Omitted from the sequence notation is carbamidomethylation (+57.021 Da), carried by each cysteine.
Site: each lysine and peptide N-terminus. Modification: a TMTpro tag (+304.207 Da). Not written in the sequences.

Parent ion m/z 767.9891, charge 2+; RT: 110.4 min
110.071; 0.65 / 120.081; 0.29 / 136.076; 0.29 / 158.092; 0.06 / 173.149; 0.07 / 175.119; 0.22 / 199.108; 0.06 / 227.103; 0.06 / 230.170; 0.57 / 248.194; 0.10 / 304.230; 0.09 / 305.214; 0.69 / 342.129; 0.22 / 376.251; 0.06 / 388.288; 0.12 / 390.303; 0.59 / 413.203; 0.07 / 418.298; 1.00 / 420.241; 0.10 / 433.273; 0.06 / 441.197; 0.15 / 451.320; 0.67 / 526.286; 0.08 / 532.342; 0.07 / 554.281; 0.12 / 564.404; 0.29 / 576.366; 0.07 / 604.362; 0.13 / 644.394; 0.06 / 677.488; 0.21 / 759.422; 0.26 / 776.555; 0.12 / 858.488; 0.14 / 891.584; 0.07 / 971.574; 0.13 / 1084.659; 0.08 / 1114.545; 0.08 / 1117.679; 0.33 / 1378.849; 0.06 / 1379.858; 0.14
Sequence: LPEDVLLK
Conf.: 0.99
Modifications: only the fixed ones
Elemental formula: C59[13C]14H125N11[15N]4O19
Theoretical neutral mass: 1533.9627 Da
Share of listed intensity explained: 61%
Cleavages seen: 6 of 7
Protein: Geranylgeranyl transferase type-2 subunit alpha (RABGGTA, Q92696)
Location: 203-210
Marked peaks: y1+ 451.320, y2+ 564.404, y3+ 677.488, y4+ 776.555, y5+ 891.584, y7+ 1117.679, b1+ 418.298, b3+ 644.394, b4+ 759.422, b5+ 858.488, b6+ 971.574, b7+ 1084.659, a1+ 390.303, PE-CO internal 199.108, PE internal 227.103, PED internal 342.129, PEDV internal 441.197, PEDVL internal 554.281, intact tag 305.214

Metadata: Sample species: Homo sapiens. Proteins were proteolysed with trypsin. The peptide ions were fragmented by HCD; the mass spectrometer was Orbitrap Exploris 480.